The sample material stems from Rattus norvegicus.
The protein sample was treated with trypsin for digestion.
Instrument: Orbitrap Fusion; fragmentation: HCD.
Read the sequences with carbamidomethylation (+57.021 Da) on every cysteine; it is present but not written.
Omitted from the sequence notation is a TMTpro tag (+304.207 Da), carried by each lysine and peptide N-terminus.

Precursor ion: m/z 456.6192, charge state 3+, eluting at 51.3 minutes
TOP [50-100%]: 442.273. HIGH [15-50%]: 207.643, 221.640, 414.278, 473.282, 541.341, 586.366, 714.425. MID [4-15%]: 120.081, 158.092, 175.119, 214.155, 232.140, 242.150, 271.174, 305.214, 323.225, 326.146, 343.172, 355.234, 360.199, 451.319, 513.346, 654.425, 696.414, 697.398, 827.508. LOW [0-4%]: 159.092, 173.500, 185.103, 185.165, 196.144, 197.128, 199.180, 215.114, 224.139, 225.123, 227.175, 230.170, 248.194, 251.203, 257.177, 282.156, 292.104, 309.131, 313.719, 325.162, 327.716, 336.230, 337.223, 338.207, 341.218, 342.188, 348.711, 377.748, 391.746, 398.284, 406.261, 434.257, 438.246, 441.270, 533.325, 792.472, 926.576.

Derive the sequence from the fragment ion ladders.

Precursor (3+) at m/z 456.6192: neutral mass 1366.836 Da.

With water plus a proton (19.018) as the starting point, the y ladder from the C-terminus reads:
y1 175.119: +156.101 = R
y2 232.140: +57.021 = G
y3 360.199: +128.059 = Q
y4 473.282: +113.083 = L/I
y5 586.366: +113.084 = L/I
y6 714.425: +128.059 = Q
y7 827.508: +113.083 = L/I
y8 926.576: +99.068 = V
Whole peptide (MH+) minus the last y ion: 441.27 = H with the terminal +304.21

b series, N-terminal end first, starting from the mass of a proton (1.007):
b1 442.273: +441.266 = H with the terminal +304.21
b2 541.341: +99.068 = V
b3 654.425: +113.084 = L/I

Answer: the peptide is HVIQLLQGR, with calculated mass 1366.837 Da. The mass differences alone cannot distinguish L from I.

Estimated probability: 99%
Explained peaks:
  175.119 y1
  232.140 y2
  360.199 y3
  473.282 y4
  586.366 y5
  714.425 y6
  827.508 y7
  926.576 y8
  442.273 b1
  221.640 b1^2+
  541.341 b2
  271.174 b2^2+
  654.425 b3
  327.716 b3^2+
  391.746 b4^2+
  158.092 y1-NH3
  215.114 y2-NH3
  342.188 y3-H2O
  343.172 y3-NH3
  697.398 y6-NH3
  414.278 a1
  513.346 a2
  199.180 internal LL-CO
  214.155 internal IQ-CO
  227.175 internal LL
  242.150 internal IQ
  341.218 internal VIQ
  355.234 internal IQL
  305.214 intact tag